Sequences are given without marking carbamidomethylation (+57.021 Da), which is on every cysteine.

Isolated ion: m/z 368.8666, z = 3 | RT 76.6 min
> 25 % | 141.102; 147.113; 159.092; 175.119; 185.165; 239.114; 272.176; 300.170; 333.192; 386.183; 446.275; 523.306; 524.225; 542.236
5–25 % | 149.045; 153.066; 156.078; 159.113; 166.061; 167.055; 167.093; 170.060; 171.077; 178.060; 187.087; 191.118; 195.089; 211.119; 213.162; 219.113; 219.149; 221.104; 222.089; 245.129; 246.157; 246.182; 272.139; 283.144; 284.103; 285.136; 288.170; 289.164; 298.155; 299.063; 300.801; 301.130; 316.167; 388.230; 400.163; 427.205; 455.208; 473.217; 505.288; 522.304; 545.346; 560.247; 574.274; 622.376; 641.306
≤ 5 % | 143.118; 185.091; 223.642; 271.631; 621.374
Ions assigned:
147.113 → y1 +K
333.192 → y2 +W
446.275 → y3 +L
223.642 → y3^2
545.346 → y4 +V
239.114 → b2 +TH
386.183 → b3 +F
473.217 → b4 +S
560.247 → b5 +S
316.167 → y2-NH3
221.104 → b2-H2O
455.208 → b4-H2O
542.236 → b5-H2O
641.306 → b6-H2O
211.119 → a2
185.165 → internal VL-CO
213.162 → internal VL
272.176 → internal LW-CO
285.136 → internal HF
300.170 → internal LW
159.092 → imm W
Best hit: THFSSVLWK, probability 99%
Precursor error: +1.4 ppm; Cleavages seen: 7 of 8; From protein: Dehydrogenase/reductase SDR family member 4 (Dhrs4, Q8VID1); Location: 218-226; Protein's organism: Rattus norvegicus; Observed mass: 1103.578 Da

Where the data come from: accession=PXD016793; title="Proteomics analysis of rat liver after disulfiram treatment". The sample was sourced from Rattus norvegicus. The sample: strain: Sprague-Dawley; material: liver; treatment: none (standard diet alone); dose: 0 mg/kg body weight; medium: standard diet; time: 12 weeks. Digestion was done with trypsin. These are HCD spectra acquired on Q Exactive.